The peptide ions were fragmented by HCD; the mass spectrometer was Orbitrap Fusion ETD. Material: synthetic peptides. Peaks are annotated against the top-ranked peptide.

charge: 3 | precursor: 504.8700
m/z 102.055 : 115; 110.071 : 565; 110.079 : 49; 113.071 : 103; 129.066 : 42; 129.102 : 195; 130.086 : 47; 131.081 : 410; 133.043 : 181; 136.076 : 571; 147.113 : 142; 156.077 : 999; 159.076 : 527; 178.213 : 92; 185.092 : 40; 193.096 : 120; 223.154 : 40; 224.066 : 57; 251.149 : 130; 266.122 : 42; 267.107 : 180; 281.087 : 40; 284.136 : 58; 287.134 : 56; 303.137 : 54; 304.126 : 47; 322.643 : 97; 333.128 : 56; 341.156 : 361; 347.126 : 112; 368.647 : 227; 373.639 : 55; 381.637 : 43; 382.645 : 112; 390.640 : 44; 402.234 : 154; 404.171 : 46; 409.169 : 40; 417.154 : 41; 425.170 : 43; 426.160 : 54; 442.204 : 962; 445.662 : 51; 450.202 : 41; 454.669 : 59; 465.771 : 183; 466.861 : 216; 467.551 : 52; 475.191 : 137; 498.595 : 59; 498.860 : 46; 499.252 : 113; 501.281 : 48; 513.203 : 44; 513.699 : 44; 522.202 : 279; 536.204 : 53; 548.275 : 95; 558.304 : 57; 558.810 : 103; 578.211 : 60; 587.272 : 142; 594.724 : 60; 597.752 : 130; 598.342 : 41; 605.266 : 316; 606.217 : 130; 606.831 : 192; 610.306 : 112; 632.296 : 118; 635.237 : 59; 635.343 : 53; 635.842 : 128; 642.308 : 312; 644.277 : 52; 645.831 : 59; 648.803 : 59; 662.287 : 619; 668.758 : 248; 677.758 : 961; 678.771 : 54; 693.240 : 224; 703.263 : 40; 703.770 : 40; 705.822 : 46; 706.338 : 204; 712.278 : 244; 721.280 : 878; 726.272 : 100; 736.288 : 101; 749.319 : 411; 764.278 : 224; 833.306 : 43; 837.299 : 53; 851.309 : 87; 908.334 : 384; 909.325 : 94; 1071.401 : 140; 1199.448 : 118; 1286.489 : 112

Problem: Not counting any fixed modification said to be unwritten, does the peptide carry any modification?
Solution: Yes. To be listed: carbamidomethylation on C3 and carbamidomethylation on C5.

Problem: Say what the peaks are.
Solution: 102.055 [immonium E], 110.071 [immonium H], 131.081 [a2], 133.043 [immonium C(cam)], 136.076 [immonium Y], 156.077 [y1], 159.076 [b2], 266.122 [y2-H2O], 267.107 [y2-NH3], 284.136 [y2], 287.134 [internal TGQ], 303.137 [y5^2], 322.643 [y6-H2O^2], 341.156 [y3], 373.639 [b6-H2O^2], 382.645 [b6^2], 404.171 [internal SC(cam)R], 409.169 [internal SGYT], 417.154 [b7-H2O^2], 426.160 [b7^2], 442.204 [y4], 445.662 [b8-H2O^2], 450.202 [internal YTGQ], 454.669 [b8^2], 498.860 [precursor-H2O^3], 536.204 [b9^2], 578.211 [b10-NH3^2], 597.752 [y10^2], 605.266 [y5], 606.217 [internal C(cam)RC(cam)E], 635.237 [b5], 644.277 [y6-H2O], 662.287 [y6], 668.758 [y11-H2O^2], 677.758 [y11^2], 712.278 [y12-H2O^2], 721.280 [y12^2], 736.288 [a6], 749.319 [y7], 764.278 [b6], 833.306 [b7-H2O], 851.309 [b7], 908.334 [b8], 909.325 [b8 13C], 1071.401 [b9]

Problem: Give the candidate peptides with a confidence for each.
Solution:
#1 ASC(cam)RC(cam)ESGYTGQH | 99%

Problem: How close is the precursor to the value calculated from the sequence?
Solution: From the calculated m/z, 504.8700, an error of 0.0 ppm follows.

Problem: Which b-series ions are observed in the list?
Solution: b2, b5, b6, b7, b8 and b9.

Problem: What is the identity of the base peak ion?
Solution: The peak at m/z 156.077 belongs to y1, i.e. the last residue (H), charge 1+.